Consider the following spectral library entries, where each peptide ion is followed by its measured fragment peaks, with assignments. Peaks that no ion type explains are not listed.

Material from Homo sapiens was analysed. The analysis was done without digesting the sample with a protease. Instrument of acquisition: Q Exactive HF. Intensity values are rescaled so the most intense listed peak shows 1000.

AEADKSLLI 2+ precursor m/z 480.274
• 102.06 [147] [imm(E)]
• 132.10 [492] [y1]
• 173.09 [904] [a2]
• 201.09 [779] [b2]
• 245.19 [268] [y2]
• 316.11 [178] [int EAD]
• 602.28 [153] [b6]
• 687.37 [131] [a7]
• 697.35 [359] [b7-H2O]
• 715.36 [934] [b7]
• 759.46 [1000] [y7]
• 828.45 [540] [b8]
Match confidence: 0.95

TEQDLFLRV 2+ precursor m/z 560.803
• 101.07 [51] [imm(Q)]
• 102.06 [25] [imm(E)]
• 120.08 [116] [imm(F)]
• 201.12 [22] [int DL-CO]
• 203.10 [346] [a2]
• 229.12 [34] [int DL]
• 231.10 [224] [b2]
• 244.09 [43] [int QD]
• 274.19 [65] [y2]
• 359.16 [19] [b3]
• 387.27 [111] [y3]
• 474.18 [52] [b4]
• 534.34 [270] [y4]
• 551.80 [29] [precursor-H2O 2+]
• 647.43 [213] [y5]
• 762.45 [444] [y6]
• 872.50 [240] [y7-H2O]
• 873.49 [141] [y7-NH3]
• 890.51 [1000] [y7]
• 1001.54 [33] [y8-H2O]
• 1019.55 [54] [y8]
Match confidence: 0.99

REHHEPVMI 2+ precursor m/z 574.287
• 104.05 [17] [imm(M)]
• 169.13 [50] [int PV-CO]
• 197.13 [70] [int PV]
• 263.14 [114] [y2]
• 280.64 [18] [b4 2+]
• 286.15 [15] [b2]
• 328.17 [46] [int PVM]
• 423.21 [46] [b3]
• 459.26 [129] [y4]
• 499.74 [11] [b8-H2O 2+]
• 532.28 [13] [a4]
• 560.27 [111] [b4]
• 661.32 [73] [a5]
• 672.29 [13] [b5-NH3]
• 689.31 [745] [b5]
• 725.37 [14] [y6]
• 786.37 [398] [b6]
• 857.44 [367] [a7]
• 885.44 [1000] [b7]
• 988.48 [74] [a8]
• 1016.47 [326] [b8]
• 1147.57 [701] [precursor]
Match confidence: 0.99

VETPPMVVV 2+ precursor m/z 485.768
• 104.05 [23] [imm(M)]
• 118.09 [125] [y1]
• 171.11 [24] [int TP-CO]
• 199.11 [31] [int TP]
• 201.12 [96] [a2]
• 217.16 [337] [y2]
• 229.12 [104] [b2]
• 326.15 [207] [int PPM]
• 328.17 [41] [int PMV]
• 330.17 [30] [b3]
• 425.22 [375] [int PPMV]
• 427.20 [67] [int TPPM]
• 427.22 [23] [b4]
• 427.24 [30] [int PMVV]
• 524.27 [93] [b5]
• 524.29 [278] [int PPMVV]
• 637.30 [97] [b6-H2O]
• 641.37 [54] [y6]
• 655.31 [653] [b6]
• 726.39 [145] [a7]
• 736.37 [455] [b7-H2O]
• 754.38 [1000] [b7]
• 835.44 [30] [b8-H2O]
• 853.45 [111] [b8]
Match confidence: 0.99